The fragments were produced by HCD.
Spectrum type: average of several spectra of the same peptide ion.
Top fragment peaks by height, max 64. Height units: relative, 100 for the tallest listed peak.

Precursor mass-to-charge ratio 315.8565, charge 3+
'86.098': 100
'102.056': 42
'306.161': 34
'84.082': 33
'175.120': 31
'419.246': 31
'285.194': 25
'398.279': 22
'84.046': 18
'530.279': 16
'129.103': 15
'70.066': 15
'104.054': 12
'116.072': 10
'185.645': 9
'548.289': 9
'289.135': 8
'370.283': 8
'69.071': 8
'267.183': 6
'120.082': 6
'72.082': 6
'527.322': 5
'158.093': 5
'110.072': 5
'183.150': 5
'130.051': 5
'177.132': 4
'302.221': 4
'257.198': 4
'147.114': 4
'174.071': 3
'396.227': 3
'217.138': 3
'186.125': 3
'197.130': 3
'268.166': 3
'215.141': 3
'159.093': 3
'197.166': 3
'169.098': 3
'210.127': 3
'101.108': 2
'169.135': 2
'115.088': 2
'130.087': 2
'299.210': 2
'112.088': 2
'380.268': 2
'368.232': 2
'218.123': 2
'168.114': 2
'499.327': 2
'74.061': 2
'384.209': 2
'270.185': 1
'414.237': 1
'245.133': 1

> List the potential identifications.
KGVIELMR (0.99)

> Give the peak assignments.
86.098	immonium L/I
102.056	immonium E
306.161	y2
84.082	immonium K-NH3
175.120	y1
419.246	y3
285.194	b3
398.279	b4
84.046	immonium E-H2O
530.279	y4-H2O
104.054	immonium M
548.289	y4
289.135	y2-NH3
370.283	a4
267.183	b3-H2O
72.082	immonium V
527.322	b5
158.093	y1-NH3
257.198	a3
217.138	int(LM-CO)
186.125	b2
268.166	b3-NH3
169.098	b2-NH3
210.127	y3(2+)
101.108	a1
112.088	immonium R-NH3
380.268	b4-H2O
168.114	b2-H2O
499.327	a5
270.185	int(GVI)
245.133	int(LM)

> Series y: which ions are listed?
y1, y2, y3 and y4.

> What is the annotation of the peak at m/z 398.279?
The signal at m/z 398.279 corresponds to b4, namely the first 4 residues (KGVI), charge 1+.

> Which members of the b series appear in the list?
b2, b3, b4 and b5.